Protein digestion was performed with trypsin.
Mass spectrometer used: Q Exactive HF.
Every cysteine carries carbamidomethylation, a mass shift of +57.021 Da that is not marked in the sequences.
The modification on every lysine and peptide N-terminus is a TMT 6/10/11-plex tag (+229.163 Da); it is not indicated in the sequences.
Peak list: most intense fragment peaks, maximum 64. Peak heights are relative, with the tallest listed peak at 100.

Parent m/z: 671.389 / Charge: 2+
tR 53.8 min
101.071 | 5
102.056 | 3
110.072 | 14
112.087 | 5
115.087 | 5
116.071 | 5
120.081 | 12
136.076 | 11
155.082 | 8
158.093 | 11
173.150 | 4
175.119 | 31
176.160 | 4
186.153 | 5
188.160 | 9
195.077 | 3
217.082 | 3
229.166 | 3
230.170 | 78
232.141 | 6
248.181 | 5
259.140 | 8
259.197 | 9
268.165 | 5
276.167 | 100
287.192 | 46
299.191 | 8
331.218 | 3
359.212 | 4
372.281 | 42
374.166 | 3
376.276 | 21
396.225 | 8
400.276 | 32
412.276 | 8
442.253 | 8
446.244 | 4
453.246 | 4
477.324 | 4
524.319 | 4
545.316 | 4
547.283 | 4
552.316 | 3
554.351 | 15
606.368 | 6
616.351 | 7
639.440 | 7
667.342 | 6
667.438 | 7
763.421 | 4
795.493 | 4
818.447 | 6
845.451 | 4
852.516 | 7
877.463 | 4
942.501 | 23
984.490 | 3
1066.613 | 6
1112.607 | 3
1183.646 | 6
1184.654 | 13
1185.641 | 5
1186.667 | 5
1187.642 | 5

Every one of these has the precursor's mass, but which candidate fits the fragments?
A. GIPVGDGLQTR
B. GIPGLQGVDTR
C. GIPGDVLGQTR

B; GIPGLQGVDTR.

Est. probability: 99%
Marked peaks: imm. Q = 101.071; imm. R-NH3 = 112.087; internal-PG = 155.082; y1-NH3+ = 158.093; y1+ = 175.119; internal-DT = 217.082; intact tag = 230.170; y2-NH3+ = 259.140; a1+ = 259.197; internal-IPG = 268.165; y2+ = 276.167; b1+ = 287.192; a2+ = 372.281; y3-NH3+ = 374.166; internal-PGLQ = 396.225; b2+ = 400.276; internal-PGLQG = 453.246; y5+ = 547.283; internal-PGLQGV = 552.316; b4+ = 554.351; a5+ = 639.440; b5+ = 667.438; b6+ = 795.493; y8+ = 845.451; b7+ = 852.516; y9+ = 942.501; b9+ = 1066.613